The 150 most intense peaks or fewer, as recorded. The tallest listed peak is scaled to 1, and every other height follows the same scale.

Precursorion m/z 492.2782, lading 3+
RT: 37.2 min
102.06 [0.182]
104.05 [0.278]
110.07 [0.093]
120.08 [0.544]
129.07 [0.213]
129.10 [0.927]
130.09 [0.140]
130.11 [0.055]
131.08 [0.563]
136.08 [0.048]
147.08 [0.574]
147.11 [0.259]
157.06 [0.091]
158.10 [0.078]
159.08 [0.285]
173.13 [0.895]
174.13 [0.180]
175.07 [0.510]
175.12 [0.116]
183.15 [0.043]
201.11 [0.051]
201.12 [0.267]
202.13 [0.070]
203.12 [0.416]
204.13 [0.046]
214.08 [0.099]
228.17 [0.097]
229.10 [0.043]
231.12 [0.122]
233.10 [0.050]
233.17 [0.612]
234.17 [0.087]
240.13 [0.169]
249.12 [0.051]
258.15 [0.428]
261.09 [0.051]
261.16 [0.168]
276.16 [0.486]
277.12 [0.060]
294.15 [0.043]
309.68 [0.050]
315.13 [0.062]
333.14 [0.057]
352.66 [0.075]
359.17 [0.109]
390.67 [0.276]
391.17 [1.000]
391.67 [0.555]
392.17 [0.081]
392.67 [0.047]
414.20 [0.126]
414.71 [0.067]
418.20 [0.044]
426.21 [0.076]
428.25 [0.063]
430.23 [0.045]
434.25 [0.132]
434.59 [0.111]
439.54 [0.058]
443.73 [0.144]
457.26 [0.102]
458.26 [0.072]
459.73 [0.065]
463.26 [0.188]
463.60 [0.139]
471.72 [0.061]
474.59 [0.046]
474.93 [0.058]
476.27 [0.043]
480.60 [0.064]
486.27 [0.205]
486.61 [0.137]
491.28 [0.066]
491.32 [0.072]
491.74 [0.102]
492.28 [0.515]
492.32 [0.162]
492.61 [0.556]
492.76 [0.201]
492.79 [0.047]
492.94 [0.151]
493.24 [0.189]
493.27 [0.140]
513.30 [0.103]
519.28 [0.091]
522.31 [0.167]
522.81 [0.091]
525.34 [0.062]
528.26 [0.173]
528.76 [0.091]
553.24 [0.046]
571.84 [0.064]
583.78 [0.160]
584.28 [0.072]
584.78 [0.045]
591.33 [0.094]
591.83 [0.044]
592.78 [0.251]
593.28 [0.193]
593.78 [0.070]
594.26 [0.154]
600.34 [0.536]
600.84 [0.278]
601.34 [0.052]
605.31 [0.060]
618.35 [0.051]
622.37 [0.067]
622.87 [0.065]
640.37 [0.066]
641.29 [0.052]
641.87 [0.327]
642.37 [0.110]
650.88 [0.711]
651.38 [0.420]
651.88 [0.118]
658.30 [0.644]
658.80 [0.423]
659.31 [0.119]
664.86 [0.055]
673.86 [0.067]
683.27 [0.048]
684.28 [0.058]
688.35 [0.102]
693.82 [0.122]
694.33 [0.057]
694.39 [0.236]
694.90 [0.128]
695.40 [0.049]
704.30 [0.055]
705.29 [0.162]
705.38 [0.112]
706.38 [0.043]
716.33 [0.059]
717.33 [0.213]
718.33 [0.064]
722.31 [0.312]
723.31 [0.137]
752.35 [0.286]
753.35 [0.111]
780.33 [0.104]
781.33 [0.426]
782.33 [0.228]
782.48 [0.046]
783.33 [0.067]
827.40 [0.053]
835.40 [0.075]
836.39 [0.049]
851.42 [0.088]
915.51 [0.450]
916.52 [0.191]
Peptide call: SSGTVKPISVKDEK
Estimated probability: 0.90
Chemical formula: C63H111N17O23; Calculated mass: 1473.8039 Da; Share of listed intensity explained: 42%; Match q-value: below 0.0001; Protein: Activated Cdc42 kinase-like (Ack-like, Q9I7F7); Species: Drosophila melanogaster; Neutral mass: 1473.813 Da; Order not shown by the fragments: P7-I8, K11-D12
Peak identities:
147.11	y1 +K
276.16	y2 +E
519.28	y4 +KD
618.35	y5 +V
309.68	y5++
705.38	y6 +S
915.51	y8 +PI
522.31	y9++ +K
571.84	y10++ +V
622.37	y11++ +T
650.88	y12++ +G
434.25	y12+++
694.39	y13++ +S
463.26	y13+++
175.07	b2 +SS
333.14	b4 +GT
600.34	b12++
664.86	b13++ +E
129.10	y1-H2O
130.09	y1-NH3
258.15	y2-H2O
688.35	y6-NH3
513.30	y9-H2O++
641.87	y12-H2O++
157.06	b2-H2O
214.08	b3-H2O
315.13	b4-H2O
414.20	b5-H2O
591.33	b12-H2O++
147.08	a2
486.27	parent-H2O+++
492.28	parent+++
430.23	SVKD internal
525.34	PISVK internal
640.37	PISVKD internal
102.06	imm E
130.11	y1-H2O iso1
434.59	y12+++ iso1
463.60	y13+++ iso1
486.61	parent-H2O+++ iso1
492.61	parent+++ iso1
492.94	parent+++ iso2
522.81	y9++ iso1
591.83	b12-H2O++ iso1
600.84	b12++ iso1
601.34	b12++ iso2
622.87	y11++ iso1
642.37	y12-H2O++ iso1
651.38	y12++ iso1
651.88	y12++ iso2
694.90	y13++ iso1
695.40	y13++ iso2
706.38	y6 iso1
916.52	y8 iso1
Further peaks fit a co-eluting peptide: MVM[+15.9949]ETVEK, 2+, precursor 491.73. Ions: b2 231.12, y4 476.27, y5 605.31, y6 752.35, y7 851.42

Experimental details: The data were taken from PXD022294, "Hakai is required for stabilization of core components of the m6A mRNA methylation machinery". Taxonomy: Drosophila melanogaster. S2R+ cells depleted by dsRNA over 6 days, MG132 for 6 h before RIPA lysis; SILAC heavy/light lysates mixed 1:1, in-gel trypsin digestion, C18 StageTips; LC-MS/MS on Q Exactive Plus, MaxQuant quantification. Digestion of the proteins employed trypsin. Fragment spectra were generated by HCD and measured on Q Exactive Plus.